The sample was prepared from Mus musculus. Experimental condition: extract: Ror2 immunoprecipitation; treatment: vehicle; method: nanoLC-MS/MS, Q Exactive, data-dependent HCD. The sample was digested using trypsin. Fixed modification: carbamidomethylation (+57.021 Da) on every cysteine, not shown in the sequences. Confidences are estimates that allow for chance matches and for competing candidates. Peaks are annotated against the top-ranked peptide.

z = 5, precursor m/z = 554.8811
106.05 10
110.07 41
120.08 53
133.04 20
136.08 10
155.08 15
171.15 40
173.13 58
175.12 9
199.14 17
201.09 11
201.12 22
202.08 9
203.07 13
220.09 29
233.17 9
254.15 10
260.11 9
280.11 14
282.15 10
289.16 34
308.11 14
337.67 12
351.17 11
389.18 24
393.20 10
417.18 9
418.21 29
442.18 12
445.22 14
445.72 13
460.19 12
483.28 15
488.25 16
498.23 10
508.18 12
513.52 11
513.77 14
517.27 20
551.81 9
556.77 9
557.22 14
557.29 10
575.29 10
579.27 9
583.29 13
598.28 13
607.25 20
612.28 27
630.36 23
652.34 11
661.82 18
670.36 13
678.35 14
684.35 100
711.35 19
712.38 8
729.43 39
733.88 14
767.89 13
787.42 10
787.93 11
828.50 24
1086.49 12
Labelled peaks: {"y1 +R": 175.12, "y3 +GG": 289.16, "y4 +E": 418.21, "y5 +V": 517.27, "y6 +L": 630.36, "y7 +V": 729.43, "y8 +V": 828.50, "y9²⁺ +H": 483.28, "y10²⁺ +H": 551.81, "y14²⁺": 787.42, "y19³⁺": 684.35, "b2 +EA": 201.09, "b5 +VCF": 607.25, "internal-PG": 155.08, "internal-VV-CO": 171.15, "internal-VV": 199.14, "internal-VC": 260.11, "internal-CF-CO": 280.11, "internal-CF": 308.11, "immonium H": 110.07, "immonium F": 120.08, "immonium C(cam)": 133.04, "y14²⁺ M+1": 787.93}
Call: EAVCFIPGEGHTLQEHHVVLVEGGR (near certain)
Elemental formula: C121H188N36O37S
Monoisotopic mass: 2769.3657 Da
Explained intensity: 50%
Bonds covered: 13 of 24
From protein: Small ribosomal subunit protein uS12m (Mrps12, O35680)
Position in protein: 90-114
Taxon: Mus musculus
Measured neutral mass: 2769.369 Da